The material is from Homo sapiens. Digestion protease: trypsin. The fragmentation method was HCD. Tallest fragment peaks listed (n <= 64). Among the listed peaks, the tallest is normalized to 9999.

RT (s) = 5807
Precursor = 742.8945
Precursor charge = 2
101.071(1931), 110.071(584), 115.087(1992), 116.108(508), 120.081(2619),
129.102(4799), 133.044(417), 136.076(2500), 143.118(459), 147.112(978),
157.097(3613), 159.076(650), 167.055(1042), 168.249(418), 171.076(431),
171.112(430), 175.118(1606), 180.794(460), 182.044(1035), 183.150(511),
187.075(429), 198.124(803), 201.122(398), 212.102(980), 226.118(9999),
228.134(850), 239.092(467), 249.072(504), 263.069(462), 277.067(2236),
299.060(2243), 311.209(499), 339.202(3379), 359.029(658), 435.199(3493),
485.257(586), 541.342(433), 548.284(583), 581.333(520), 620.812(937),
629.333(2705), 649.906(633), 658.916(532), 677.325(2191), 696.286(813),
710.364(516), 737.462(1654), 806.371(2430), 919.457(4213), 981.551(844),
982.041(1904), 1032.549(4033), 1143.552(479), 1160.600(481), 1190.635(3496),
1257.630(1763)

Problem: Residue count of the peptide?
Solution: Its length is 12 residues.

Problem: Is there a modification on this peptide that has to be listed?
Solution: Yes, modified as follows: carbamylation on the N-terminus and carbamidomethylation on C10.

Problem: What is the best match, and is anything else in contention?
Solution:
  (carb)-LAPQILEEIC(cam)QK, probability 99%

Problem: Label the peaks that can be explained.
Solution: imm. Q at 101.071, a1 at 129.102, imm. C(cam) at 133.044, y1 at 147.112, b1 at 157.097, b2 at 228.134, internal PQI at 339.202, y3 at 435.199, internal ILEE at 485.257, y4 at 548.284, internal PQILE at 581.333, y10-NH3^2+ at 620.812, y10^2+ at 629.333, y5 at 677.325, y6 at 806.371, y7 at 919.457, y8 at 1032.549, y9-NH3 at 1143.552, y9 at 1160.600, y10 at 1257.630

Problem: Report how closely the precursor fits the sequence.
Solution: Theory gives m/z 742.8925; the error is then +2.7 ppm.

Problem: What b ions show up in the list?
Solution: b1 and b2.

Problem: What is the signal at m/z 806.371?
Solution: That peak, m/z 806.371, is y6: the last 6 residues (EEICQK), charge 1+.